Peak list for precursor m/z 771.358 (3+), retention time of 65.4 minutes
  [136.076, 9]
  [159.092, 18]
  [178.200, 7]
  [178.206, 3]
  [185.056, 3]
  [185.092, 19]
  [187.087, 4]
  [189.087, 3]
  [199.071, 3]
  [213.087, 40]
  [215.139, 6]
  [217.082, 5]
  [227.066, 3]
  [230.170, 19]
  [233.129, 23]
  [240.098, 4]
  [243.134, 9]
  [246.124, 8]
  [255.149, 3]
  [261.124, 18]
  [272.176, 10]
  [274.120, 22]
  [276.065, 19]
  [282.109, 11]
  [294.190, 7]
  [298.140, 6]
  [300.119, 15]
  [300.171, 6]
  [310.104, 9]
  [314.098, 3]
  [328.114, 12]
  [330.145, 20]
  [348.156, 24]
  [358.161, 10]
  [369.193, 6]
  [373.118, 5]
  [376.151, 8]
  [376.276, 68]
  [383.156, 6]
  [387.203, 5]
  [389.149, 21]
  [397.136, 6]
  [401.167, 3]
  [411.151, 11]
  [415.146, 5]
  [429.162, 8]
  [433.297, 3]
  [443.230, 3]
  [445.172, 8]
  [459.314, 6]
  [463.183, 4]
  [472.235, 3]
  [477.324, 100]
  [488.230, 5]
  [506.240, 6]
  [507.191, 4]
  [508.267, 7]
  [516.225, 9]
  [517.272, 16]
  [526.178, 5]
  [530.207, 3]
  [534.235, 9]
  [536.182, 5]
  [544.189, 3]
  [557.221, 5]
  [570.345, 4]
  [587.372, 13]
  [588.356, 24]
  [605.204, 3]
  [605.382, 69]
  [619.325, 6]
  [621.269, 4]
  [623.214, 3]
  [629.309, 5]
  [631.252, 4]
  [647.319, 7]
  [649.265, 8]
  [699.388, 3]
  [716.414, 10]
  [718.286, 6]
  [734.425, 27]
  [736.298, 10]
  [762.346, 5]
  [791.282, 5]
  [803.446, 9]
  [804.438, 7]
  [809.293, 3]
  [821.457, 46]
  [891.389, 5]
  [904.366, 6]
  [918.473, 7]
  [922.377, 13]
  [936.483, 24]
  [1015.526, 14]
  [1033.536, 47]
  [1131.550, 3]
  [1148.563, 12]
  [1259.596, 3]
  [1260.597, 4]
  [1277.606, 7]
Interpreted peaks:
136.076,imm(Y)
159.092,imm(W)
185.092,internal-DP-CO
189.087,internal-SE-CO
199.071,internal-SE-H2O
213.087,internal-DP
215.139,internal-LE-CO
217.082,internal-SE
230.170,cleaved tag
233.129,internal-PY-CO
243.134,internal-LE
246.124,a2
261.124,internal-PY
272.176,internal-WL-CO
274.120,b2
276.065,internal-C[Carbamidomethyl]D
282.109,internal-PDS-H2O
294.190,y3-H2O++
300.119,internal-PDS
300.171,internal-WL
328.114,internal-DPD
330.145,internal-PYS-H2O
348.156,internal-PYS
358.161,internal-LED
369.193,internal-SWL-H2O
373.118,internal-C[Carbamidomethyl]DP
376.151,internal-DPY
376.276,y1
387.203,internal-SWL
389.149,b3
415.146,internal-DPDS
429.162,internal-PDSE
459.314,y2-H2O
463.183,internal-DPYS
477.324,y2
508.267,y7-H2O++
517.272,y7++
534.235,internal-PYSW
536.182,internal-C[Carbamidomethyl]DPY
557.221,internal-PDSEQ
587.372,y3-H2O
588.356,y3-NH3
605.382,y3
621.269,a5
631.252,b5-H2O
647.319,internal-PYSWL
649.265,b5
716.414,y4-H2O
718.286,b6-H2O
734.425,y4
736.298,b6
803.446,y5-H2O
804.438,y5-NH3
821.457,y5
904.366,b7-H2O
918.473,y6-H2O
922.377,b7
936.483,y6
1015.526,y7-H2O
1033.536,y7
1148.563,y8
1259.596,y9-H2O
1260.597,y9-H2O M+1
1277.606,y9
Putative peptide: IC[Carbamidomethyl]DPYSWLEDPDSEQTK[TMT6plex]
Certainty: secure
Other candidates: none close
Modifications: carbamidomethylation on C2 and a TMT 6/10/11-plex tag on K17
Chemical formula: C98[13C]4H151N22[15N]O36S
Calculated mass: 2311.0517 Da
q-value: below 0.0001
Organism: Mus musculus
Observed mass: 2311.052 Da

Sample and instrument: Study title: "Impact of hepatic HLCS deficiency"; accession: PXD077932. The sample originates from Mus musculus. The sample: run type: fraction series; material: liver; genotype: Hlcs floxed; time: 24 h fasted; tmt mix: eGFP-injected control and iCre-injected Hlcs liver knockout; fraction: 22. Enzyme used for proteolysis: trypsin. Recorded with HCD fragmentation (instrument: Orbitrap Fusion Lumos).